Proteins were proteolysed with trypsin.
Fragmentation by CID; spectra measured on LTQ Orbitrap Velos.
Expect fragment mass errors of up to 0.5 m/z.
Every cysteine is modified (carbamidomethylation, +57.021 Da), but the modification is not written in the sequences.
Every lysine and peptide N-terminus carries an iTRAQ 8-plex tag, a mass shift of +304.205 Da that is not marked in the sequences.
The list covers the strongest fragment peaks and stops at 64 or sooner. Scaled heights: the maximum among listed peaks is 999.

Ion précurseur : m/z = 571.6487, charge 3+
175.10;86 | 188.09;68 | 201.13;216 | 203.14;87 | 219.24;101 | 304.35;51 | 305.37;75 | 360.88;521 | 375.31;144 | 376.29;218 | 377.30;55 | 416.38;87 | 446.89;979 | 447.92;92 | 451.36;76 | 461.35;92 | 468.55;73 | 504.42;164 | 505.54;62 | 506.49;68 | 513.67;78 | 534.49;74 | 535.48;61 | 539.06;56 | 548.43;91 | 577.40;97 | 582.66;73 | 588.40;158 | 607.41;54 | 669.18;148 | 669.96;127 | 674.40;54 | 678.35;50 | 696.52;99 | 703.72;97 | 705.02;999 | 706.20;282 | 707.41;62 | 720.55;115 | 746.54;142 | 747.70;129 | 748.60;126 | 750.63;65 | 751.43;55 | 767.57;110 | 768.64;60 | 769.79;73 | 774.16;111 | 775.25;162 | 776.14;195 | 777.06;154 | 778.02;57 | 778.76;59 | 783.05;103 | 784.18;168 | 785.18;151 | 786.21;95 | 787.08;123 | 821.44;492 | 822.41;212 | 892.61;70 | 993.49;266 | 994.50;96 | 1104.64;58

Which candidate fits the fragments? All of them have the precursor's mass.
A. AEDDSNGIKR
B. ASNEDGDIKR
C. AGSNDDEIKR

B fits best. Ion matches (b and y): 12 for A, 15 for B and 9 for C.

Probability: 99%
Fragment matches: 175.10 [y1+], 304.35 [y2++], 360.88 [y3++], 376.29 [b1+], 377.30 [b1+ isotope], 446.89 [y5++], 504.42 [y6++], 577.40 [b3+], 607.41 [y2+], 720.55 [y3+], 821.44 [b5+], 822.41 [b5+ isotope], 892.61 [y5+], 993.49 [b7+], 994.50 [b7+ isotope]